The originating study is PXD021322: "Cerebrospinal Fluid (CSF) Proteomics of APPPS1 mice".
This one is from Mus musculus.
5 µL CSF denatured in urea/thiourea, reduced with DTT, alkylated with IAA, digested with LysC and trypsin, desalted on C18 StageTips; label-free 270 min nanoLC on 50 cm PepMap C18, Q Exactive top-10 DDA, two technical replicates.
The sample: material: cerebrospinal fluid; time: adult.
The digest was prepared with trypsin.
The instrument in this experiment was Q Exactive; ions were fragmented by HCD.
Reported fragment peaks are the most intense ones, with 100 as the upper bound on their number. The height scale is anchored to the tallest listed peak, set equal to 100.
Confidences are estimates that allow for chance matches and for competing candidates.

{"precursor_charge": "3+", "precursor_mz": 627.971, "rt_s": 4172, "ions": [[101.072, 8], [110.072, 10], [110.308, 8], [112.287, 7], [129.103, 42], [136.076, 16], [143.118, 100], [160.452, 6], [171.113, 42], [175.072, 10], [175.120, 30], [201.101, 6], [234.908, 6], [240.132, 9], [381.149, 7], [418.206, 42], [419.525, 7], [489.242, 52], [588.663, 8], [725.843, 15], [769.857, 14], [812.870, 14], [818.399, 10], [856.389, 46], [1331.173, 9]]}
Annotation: 143.118 is a2, 171.113 is b2, 175.072 is SS internal, 175.120 is y1, 240.132 is b3-18, 418.206 is y4, 489.242 is y5, 725.843 is y14^2, 812.870 is y16^2, 818.399 is y8, 856.389 is y17^2
What it could be:
  GLSSSFGNGKESELAGADR - very likely
Mods: none
Chemical formula: C77H124N24O31
Monoisotopic mass: 1880.8864 Da
Intensity explained: 71%
Cleavages seen: 7 of 18
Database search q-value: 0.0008
Measured neutral mass: 1880.891 Da
Residues the ladder does not order: G1-L2, F6-E11, S12-L14, G16-D18